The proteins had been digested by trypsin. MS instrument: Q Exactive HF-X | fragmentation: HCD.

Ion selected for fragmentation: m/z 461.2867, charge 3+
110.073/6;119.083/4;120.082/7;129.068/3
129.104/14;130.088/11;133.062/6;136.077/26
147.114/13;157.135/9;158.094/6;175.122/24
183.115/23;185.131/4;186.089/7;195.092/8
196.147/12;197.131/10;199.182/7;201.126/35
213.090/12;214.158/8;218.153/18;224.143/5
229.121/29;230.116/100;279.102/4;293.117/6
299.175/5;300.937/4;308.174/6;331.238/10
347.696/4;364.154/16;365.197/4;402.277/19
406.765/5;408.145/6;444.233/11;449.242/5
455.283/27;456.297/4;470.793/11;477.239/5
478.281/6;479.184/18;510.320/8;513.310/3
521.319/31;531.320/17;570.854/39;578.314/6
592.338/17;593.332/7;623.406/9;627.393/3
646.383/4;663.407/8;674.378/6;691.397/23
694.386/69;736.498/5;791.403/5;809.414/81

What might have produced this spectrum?
QIVTQSLRPLAR (secure)

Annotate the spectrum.
y10++ = 570.854, y9++ = 521.319, prec-H2O+++ = 455.283, y1 = 175.122, y8++ = 470.793, a2 = 214.158, y1-NH3 = 158.094, y7++ = 406.765, b2-H2O = 224.143, y4 = 456.297, y11++ = 627.393
Probable co-eluting peptide: LDYEAIAK, charge 2, m/z 461.75; its peaks: y1 = 147.114, y2 = 218.153, b2 = 229.121, y3 = 331.238, y4 = 402.277, y5 = 531.320, y6 = 694.386, y7 = 809.414